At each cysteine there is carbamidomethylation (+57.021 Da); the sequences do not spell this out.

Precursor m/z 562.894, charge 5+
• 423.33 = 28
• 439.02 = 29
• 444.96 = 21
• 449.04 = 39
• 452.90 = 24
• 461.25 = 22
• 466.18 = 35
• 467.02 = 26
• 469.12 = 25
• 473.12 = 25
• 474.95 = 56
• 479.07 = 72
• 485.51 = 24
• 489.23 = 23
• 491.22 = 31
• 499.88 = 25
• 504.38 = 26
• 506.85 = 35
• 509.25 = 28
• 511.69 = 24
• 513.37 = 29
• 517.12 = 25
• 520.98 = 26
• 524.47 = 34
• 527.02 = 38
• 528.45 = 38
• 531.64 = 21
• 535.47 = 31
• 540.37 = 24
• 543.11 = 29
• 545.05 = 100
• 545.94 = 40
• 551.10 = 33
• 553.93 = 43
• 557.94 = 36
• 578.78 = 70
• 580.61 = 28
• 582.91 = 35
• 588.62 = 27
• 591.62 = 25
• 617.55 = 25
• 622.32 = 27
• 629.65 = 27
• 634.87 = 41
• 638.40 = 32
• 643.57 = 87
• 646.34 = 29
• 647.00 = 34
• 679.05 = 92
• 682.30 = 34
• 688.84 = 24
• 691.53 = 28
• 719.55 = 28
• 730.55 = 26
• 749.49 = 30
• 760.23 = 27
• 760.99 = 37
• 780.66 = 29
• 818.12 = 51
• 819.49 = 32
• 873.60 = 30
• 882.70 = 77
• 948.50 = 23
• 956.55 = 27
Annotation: y4 = 491.22, y6 = 691.53, y7 = 819.49, y8 = 956.55, y12(2+) = 679.05, y14(2+) = 818.12, y15(2+) = 882.70, b6 = 749.49, b8 = 948.50, b8(2+) = 474.95, b9(2+) = 524.47, b11(2+) = 646.34, b4-H2O = 489.23
Best hit: KHQILEQAVEDYAETVHQLSKTSR
Confidence: 0.99
Mods: none
Chemical formula: C121H196N36O41
Cleavages seen: 10 of 23
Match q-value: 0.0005
Species: Pogona vitticeps
Measured neutral mass: 2809.434 Da
Order not fixed by the main ion series: K1-E6, Q7-A8, A13-V16, L19-S20, K21-R24

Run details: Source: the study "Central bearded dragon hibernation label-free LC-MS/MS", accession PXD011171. The sample comes from Pogona vitticeps. The digestion used trypsin. Spectra from Orbitrap Fusion Lumos. Fragment tolerance: 0.5 m/z.